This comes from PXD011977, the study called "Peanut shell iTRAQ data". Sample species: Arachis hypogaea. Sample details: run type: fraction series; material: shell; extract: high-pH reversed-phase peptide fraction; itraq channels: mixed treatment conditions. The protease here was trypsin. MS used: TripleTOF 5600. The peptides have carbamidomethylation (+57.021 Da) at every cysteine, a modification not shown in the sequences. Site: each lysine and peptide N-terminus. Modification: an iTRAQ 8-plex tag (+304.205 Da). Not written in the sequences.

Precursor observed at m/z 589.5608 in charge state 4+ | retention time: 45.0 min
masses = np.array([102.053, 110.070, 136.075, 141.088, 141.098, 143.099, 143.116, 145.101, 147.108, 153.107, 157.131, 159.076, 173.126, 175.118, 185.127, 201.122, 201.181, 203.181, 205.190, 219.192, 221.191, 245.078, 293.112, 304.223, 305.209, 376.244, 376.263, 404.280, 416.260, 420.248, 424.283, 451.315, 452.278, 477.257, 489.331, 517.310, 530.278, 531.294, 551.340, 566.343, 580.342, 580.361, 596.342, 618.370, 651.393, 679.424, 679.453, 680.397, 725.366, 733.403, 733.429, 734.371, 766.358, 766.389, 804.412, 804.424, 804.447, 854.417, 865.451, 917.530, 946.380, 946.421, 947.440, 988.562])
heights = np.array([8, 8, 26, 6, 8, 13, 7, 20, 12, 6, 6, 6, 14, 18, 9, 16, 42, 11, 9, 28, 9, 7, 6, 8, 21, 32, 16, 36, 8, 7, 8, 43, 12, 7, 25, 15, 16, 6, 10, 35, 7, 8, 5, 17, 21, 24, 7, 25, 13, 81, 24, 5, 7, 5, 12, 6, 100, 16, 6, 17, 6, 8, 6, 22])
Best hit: FSGEEYENFIALAEK
How sure: 0.90
Modified residues: only the fixed ones | Elemental formula: C94[13C]14H163N23[15N]2O33 | Calculated mass: 2354.2256 Da | Matched intensity: 17% | Backbone bonds with an ion: 7 of 14 | From protein: Protein disulfide-isomerase (Ahy_A07g033739, A0A445C9Y8) | Location: 175-189
Peaks accounted for: 451.315: y1, 136.075: Imm-Y, 651.393: y3, 305.209: intact tag, 854.417: b5, 725.366: b4, 452.278: b1, 102.053: Imm-E, 580.361: y2, 424.283: a1, 596.342: b3